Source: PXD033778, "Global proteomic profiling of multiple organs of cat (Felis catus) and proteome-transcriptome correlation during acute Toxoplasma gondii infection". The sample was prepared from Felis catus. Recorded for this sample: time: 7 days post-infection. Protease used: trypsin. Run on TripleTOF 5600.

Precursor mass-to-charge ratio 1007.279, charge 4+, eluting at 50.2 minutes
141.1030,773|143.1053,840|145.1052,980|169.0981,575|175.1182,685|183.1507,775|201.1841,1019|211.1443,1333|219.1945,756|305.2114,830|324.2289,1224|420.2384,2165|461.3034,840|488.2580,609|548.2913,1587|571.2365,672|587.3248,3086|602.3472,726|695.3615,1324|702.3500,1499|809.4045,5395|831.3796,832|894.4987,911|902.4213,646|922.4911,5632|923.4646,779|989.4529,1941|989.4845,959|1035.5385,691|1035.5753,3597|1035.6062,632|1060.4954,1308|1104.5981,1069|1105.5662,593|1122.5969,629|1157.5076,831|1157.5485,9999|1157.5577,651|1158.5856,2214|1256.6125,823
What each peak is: 175.1182 -> y1 | 488.2580 -> y4 | 587.3248 -> y5 | 702.3500 -> y6 | 831.3796 -> y7 | 902.4213 -> y8 | 989.4529 -> y9 | 1060.4954 -> y10 | 1157.5577 -> y11 | 1256.6125 -> y12 | 1035.5385 -> y26+++ | 420.2384 -> b1 | 548.2913 -> b2 | 695.3615 -> b3 | 809.4045 -> b4 | 922.4911 -> b5 | 1035.5753 -> b6 | 1122.5969 -> b7 | 1104.5981 -> b7-H2O | 1105.5662 -> b7-NH3 | 894.4987 -> a5 | 141.1030 -> internal PA-CO | 169.0981 -> internal PA | 211.1443 -> internal PL | 324.2289 -> internal PLL | 571.2365 -> internal PASAED | 305.2114 -> whole tag
Best hit: (+304.21)-DQFNLISFSGDATQWK(+304.21)PLLVPASAEDVNQAR (confidence 0.99)
Mods: an iTRAQ 8-plex tag on the N-terminus and an iTRAQ 8-plex tag on K16; Formula: C166[13C]14H281N47[15N]2O55; Monoisotopic mass: 4025.1108 Da; Cleavages seen: 17 of 30; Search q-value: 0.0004; Protein: Inter-alpha-trypsin inhibitor heavy chain 4 (ITIH4, A0ABI7XZM6); Location: 362-392; Protein's organism: Felis catus; Precursor neutral mass: 4025.087 Da